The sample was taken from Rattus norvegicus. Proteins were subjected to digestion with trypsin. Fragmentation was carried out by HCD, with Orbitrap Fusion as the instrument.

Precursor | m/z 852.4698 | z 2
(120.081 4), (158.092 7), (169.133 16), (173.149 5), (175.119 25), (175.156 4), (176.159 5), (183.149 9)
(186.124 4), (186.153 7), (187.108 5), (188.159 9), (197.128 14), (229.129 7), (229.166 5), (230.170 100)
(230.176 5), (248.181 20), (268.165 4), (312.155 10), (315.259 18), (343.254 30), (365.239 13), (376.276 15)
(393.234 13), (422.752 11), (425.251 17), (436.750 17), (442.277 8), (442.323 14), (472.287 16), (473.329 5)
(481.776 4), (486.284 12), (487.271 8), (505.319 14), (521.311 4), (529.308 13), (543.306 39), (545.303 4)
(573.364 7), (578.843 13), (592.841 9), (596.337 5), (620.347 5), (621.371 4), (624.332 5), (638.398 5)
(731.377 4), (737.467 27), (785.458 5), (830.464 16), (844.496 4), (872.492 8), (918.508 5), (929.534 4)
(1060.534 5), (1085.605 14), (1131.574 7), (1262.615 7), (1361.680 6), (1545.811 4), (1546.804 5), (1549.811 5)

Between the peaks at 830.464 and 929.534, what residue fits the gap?
Between the peaks lies a gap of 99.070, matching valine (V), for which the residue mass is 99.068.

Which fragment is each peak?
175.119 is y1, 1060.534 is y10, 1131.574 is y11, 1262.615 is y12, 1361.680 is y13, 343.254 is b1, 442.323 is b2, 573.364 is b3, 830.464 is b6, 929.534 is b7, 158.092 is y1-NH3, 315.259 is a1, 230.170 is cleaved tag

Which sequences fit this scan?
(tmt)-LVMAGEVTNSLGQR
Reliability: 99%

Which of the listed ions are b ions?
b1, b2, b3, b6 and b7.